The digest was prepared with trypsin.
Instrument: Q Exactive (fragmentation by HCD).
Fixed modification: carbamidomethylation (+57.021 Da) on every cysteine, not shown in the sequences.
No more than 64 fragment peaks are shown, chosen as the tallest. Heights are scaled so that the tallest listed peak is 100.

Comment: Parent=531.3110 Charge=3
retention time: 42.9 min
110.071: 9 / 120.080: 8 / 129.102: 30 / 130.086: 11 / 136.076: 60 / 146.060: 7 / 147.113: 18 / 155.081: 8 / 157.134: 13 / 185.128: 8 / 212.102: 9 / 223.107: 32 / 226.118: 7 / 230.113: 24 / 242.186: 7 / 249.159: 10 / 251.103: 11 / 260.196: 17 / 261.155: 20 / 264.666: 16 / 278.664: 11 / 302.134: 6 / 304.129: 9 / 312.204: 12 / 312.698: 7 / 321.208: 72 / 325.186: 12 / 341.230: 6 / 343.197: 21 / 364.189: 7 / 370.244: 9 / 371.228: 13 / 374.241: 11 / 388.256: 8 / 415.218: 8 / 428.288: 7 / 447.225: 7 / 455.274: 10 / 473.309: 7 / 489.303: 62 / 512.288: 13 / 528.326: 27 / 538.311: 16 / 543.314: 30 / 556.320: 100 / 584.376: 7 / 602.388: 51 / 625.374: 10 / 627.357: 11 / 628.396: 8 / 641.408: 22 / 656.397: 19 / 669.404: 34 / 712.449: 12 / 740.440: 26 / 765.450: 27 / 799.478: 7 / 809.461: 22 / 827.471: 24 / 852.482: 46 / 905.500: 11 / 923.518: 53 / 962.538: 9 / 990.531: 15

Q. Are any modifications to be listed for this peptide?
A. None to report.

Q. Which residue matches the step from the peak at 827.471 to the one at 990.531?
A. With a residue mass of 163.063, tyrosine (Y) matches the gap of 163.060.

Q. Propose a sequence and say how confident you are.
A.
#1 AIRNTIASYLTQIK: high

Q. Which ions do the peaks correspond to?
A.
129.10 → y1-H2O
130.09 → y1-NH3
136.08 → imm Y
147.11 → y1
157.13 → a2
185.13 → b2
212.10 → int TQ-H2O
223.11 → int SY-CO
230.11 → int TQ
242.19 → y2-H2O
251.10 → int SY
260.20 → y2
278.66 → b5 2+
325.19 → int LTQ-H2O
341.23 → b3
343.20 → int LTQ
364.19 → int SYL
370.24 → y3-H2O
371.23 → y3-NH3
388.26 → y3
455.27 → b4
489.30 → y4
528.33 → a5
538.31 → b5-H2O
543.31 → b10-H2O 2+
556.32 → b5
584.38 → y5-H2O
602.39 → y5
641.41 → a6
669.40 → b6
712.45 → a7
740.44 → b7
765.45 → y6
799.48 → a8
809.46 → b8-H2O
827.47 → b8
852.48 → y7
923.52 → y8
962.54 → a9
990.53 → b9

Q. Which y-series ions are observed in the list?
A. y1, y2, y3, y4, y5, y6, y7 and y8.